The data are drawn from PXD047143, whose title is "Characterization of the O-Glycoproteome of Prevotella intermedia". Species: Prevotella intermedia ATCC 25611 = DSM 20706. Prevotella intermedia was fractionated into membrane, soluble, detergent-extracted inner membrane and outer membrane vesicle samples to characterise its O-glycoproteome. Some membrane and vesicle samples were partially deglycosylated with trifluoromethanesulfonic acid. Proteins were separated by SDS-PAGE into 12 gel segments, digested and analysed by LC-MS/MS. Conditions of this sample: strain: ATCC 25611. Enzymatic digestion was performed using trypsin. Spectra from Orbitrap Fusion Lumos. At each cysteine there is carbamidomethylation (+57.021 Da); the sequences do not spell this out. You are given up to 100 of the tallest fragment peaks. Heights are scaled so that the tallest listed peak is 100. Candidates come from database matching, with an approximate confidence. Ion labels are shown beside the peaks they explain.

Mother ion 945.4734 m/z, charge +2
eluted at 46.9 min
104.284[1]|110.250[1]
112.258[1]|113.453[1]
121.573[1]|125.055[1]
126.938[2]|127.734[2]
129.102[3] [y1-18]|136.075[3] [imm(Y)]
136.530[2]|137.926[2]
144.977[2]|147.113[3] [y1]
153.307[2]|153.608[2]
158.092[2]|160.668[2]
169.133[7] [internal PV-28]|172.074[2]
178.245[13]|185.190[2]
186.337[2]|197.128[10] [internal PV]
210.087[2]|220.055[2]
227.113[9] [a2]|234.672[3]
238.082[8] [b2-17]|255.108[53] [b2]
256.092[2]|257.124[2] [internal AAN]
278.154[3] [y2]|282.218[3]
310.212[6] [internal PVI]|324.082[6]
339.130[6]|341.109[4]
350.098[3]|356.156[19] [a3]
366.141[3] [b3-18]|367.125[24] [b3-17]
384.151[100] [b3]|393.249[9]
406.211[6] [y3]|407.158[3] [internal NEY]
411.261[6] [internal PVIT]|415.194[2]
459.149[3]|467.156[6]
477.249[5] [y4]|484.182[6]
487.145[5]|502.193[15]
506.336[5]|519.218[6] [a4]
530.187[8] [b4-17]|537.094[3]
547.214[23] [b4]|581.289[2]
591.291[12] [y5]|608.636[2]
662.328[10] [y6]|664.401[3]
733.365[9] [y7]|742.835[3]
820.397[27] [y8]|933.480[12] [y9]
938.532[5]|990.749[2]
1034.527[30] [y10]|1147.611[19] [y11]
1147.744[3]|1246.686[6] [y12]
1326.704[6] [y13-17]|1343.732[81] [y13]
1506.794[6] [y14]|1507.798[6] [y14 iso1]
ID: [Delta:H(2)C(2)]-NNEYPVITISAANAQMK
How sure: moderate
Observed mass: 1888.932 Da